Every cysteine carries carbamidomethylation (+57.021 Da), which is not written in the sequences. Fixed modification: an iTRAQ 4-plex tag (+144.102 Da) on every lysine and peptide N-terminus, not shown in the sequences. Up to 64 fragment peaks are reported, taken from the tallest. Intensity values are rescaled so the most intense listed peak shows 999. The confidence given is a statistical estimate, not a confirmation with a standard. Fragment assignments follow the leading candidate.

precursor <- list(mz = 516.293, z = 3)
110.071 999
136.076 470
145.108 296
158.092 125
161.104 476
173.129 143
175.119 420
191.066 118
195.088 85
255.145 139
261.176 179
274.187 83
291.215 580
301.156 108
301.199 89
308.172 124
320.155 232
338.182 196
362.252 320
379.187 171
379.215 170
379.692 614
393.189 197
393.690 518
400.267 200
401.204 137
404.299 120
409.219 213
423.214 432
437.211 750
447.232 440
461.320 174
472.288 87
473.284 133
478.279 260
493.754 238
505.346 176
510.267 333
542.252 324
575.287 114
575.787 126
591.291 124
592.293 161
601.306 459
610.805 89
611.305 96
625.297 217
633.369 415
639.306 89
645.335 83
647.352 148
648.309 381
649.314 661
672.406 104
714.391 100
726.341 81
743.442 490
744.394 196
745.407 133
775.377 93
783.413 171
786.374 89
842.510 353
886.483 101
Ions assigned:
- 145.108: cleaved tag
- 274.187: y_1-NH3
- 291.215: y_1
- 362.252: y_2
- 447.232: b_3
- 461.320: y_3
- 601.306: b_5
- 633.369: y_5
- 714.391: b_6
- 783.413: b_7-H2O
Best candidate: STNPGISIGDVAK
How sure: confident, 99%
PTMs: only the fixed ones
Elemental formula: C61[13C]6H115N17[15N]2O22
Explained intensity: 19%
Bonds covered: 7 of 12
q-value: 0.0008
Protein match: High mobility group protein B3 (Hmgb3, O54879)
Taxon: Mus musculus
Neutral mass: 1545.857 Da

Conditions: Taxonomy: Mus musculus. Conditions of this sample: material: sperm; itraq mix: Cmtm4 knockout and wild type. Cleaved with trypsin. The data come from Q Exactive.